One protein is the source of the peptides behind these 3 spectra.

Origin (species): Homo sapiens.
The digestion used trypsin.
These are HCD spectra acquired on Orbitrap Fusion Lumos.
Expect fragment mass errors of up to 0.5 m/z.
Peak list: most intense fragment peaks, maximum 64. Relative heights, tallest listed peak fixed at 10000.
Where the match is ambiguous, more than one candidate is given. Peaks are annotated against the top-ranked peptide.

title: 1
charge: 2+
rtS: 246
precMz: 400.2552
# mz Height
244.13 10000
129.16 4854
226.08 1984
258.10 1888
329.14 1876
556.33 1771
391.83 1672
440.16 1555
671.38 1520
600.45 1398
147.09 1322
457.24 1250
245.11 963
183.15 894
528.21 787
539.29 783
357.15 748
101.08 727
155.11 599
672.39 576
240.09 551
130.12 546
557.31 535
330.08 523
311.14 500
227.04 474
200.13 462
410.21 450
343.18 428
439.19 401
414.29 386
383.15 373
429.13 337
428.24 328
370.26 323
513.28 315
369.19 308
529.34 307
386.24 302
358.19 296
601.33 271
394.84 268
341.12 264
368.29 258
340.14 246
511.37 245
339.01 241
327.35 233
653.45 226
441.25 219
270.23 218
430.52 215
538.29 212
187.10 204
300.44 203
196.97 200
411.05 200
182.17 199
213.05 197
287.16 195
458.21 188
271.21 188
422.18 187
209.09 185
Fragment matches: 147.09 y1 +K; 244.13 y2 +P; 343.18 y3 +V; 414.29 y4 +A; 513.28 y5 +V; 600.45 y6 +S; 671.38 y7 +A; 200.13 b2 +KA; 287.16 b3 +S; 386.24 b4 +V; 457.24 b5 +A; 556.33 b6 +V; 129.16 y1-H2O; 226.08 y2-H2O; 183.15 b2-NH3; 368.29 b4-H2O; 369.19 b4-NH3; 439.19 b5-H2O; 440.16 b5-NH3; 538.29 b6-H2O; 539.29 b6-NH3; 101.08 a1; 441.25 b5-NH3 iso1; 458.21 b5 iso1; 557.31 b6 iso1; 601.33 y6 iso1; 672.39 y7 iso1
ID: KASVAVPK - 99%

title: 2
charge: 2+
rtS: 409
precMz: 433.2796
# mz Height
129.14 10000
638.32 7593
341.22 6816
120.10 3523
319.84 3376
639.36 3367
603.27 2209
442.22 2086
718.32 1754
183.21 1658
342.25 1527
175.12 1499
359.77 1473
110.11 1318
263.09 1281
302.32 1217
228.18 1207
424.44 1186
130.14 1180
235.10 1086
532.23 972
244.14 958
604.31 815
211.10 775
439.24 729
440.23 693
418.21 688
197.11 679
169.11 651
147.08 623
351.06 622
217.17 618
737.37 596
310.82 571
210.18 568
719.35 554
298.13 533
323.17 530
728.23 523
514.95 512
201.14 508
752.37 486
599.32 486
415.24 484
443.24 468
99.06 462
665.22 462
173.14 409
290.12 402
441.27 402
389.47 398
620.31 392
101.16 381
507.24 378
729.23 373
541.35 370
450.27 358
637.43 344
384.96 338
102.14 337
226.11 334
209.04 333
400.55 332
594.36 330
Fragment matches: 147.08 y1 +K; 244.14 y2 +P; 341.22 y3 +P; 442.22 y4 +T; 541.35 y5 +V; 638.32 y6 +P; 319.84 y6++; 737.37 y7 +V; 228.18 b2 +KV; 129.14 y1-H2O; 226.11 y2-H2O; 323.17 y3-H2O; 620.31 y6-H2O; 210.18 b2-H2O; 211.10 b2-NH3; 507.24 b5-H2O; 101.16 a1; 594.36 a6; 424.44 parent-H2O++; 443.24 y4 iso1; 639.36 y6 iso1
ID: KVPVTPPK - 99%

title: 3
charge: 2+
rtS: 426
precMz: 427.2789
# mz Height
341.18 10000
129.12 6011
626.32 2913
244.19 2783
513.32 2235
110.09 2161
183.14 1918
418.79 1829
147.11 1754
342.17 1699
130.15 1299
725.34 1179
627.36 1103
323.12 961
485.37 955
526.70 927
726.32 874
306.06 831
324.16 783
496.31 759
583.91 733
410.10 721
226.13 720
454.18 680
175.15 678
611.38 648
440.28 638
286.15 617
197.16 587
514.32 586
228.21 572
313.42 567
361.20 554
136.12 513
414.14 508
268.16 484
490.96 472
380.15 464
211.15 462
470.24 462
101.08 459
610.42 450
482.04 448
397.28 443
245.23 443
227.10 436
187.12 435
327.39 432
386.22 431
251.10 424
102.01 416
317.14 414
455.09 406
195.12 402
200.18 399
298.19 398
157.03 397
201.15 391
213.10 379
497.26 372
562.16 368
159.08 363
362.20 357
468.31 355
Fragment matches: 147.11 y1 +K; 244.19 y2 +P; 341.18 y3 +P; 440.28 y4 +V; 626.32 y6 +SV; 725.34 y7 +V; 228.21 b2 +KV; 513.32 b5 +SVV; 610.42 b6 +P; 129.12 y1-H2O; 226.13 y2-H2O; 323.12 y3-H2O; 211.15 b2-NH3; 298.19 b3-NH3; 397.28 b4-NH3; 496.31 b5-NH3; 101.08 a1; 200.18 a2; 386.22 a4; 514.32 b5 iso1; 627.36 y6 iso1
ID: KVSVVPPK - 99%

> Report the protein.
Isoform 12 of Titin (TTN, Q8WZ42-12).